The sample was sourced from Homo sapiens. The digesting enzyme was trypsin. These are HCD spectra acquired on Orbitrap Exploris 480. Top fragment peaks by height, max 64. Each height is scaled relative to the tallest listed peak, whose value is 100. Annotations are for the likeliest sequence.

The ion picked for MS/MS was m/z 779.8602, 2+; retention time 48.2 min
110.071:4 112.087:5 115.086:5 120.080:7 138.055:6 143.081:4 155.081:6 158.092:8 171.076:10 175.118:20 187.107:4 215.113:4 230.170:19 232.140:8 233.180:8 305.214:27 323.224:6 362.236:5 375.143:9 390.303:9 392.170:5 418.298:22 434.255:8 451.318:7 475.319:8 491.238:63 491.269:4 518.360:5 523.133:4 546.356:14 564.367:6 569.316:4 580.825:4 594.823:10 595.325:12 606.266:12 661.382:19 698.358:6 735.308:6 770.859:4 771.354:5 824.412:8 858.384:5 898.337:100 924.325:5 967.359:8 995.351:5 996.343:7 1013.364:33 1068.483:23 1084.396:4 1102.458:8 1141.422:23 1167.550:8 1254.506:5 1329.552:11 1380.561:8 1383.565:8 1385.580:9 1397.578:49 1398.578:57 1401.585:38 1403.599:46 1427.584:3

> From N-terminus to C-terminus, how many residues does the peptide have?
Peptide length = 11 residues.

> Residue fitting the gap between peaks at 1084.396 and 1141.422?
That is a gap of 57.026, so it matches glycine (G) (residue mass 57.021).

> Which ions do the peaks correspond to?
175.12: y1
232.14: y2
392.17: y3
491.24: y4
606.27: y5
735.31: y6
898.34: y7
1013.36: y8
1084.40: y9
1141.42: y10
418.30: b1
475.32: b2
546.36: b3
661.38: b4
824.41: b5
1068.48: b7
1167.55: b8
158.09: y1-NH3
215.11: y2-NH3
375.14: y3-NH3
995.35: y8-H2O
996.34: y8-NH3
390.30: a1
518.36: a3
770.86: precursor-H2O²⁺
771.35: precursor-NH3²⁺
523.13: internal DM(diox)ED
112.09: imm(R-NH3)
305.21: intact tag

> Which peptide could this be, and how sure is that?
  (tmtpro)-LGADM(diox)EDVC(cam)GR (confidence 90%)

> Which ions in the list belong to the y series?
y1, y2, y3, y4, y5, y6, y7, y8, y9 and y10.

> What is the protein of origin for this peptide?
Apolipoprotein E (APOE, P02649), residues 122 to 132.

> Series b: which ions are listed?
b1, b2, b3, b4, b5, b7 and b8.

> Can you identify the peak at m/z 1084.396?
m/z 1084.396 represents y9, namely the last 9 residues (ADMEDVCGR), charge 1+.